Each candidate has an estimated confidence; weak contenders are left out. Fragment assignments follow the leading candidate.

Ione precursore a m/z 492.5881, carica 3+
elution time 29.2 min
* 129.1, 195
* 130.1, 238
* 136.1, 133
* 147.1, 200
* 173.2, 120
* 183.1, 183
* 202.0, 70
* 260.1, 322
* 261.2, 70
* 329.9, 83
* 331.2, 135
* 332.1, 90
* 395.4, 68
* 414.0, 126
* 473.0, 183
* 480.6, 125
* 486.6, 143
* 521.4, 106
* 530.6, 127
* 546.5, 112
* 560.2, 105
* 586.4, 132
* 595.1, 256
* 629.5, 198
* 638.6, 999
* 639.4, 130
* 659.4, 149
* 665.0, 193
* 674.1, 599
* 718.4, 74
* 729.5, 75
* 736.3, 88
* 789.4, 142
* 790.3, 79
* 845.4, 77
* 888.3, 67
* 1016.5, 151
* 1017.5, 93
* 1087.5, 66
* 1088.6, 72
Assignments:
- 147.1: y1
- 260.1: y2
- 659.4: y5
- 845.4: y6
- 473.0: y7^2+
- 530.6: y8^2+
- 595.1: y9^2+
- 638.6: y10^2+
- 674.1: y11^2+
- 129.1: y1-H2O
- 521.4: y8-H2O^2+
- 629.5: y10-H2O^2+
- 183.1: b2-H2O
- 173.2: a2
- 130.1: b1 or y1-NH3
- 486.6: precursor-H2O^3+
Candidate peptides:
* (+42.01)-SASEDVWRKDLK | 0.99
Modified residues: acetylation on the N-terminus; Cleavages seen: 9 of 11; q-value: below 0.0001; From protein: Sulfotransferase 1B1 (Sult1b1, Q9QWG7); Residues: 2-13; Order not shown by the fragments: R8-D10

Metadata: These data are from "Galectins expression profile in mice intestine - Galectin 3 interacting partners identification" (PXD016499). The origin of the sample is Mus musculus. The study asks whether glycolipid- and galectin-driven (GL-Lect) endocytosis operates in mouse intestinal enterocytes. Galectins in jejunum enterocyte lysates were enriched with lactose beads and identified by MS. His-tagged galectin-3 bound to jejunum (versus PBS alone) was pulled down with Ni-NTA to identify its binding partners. The sample: strain: C57BL/6; material: jejunum enterocytes. Digestion was done with trypsin. Which fragmentation method? HCD. The fragment scans are low resolution (about ±0.5 m/z).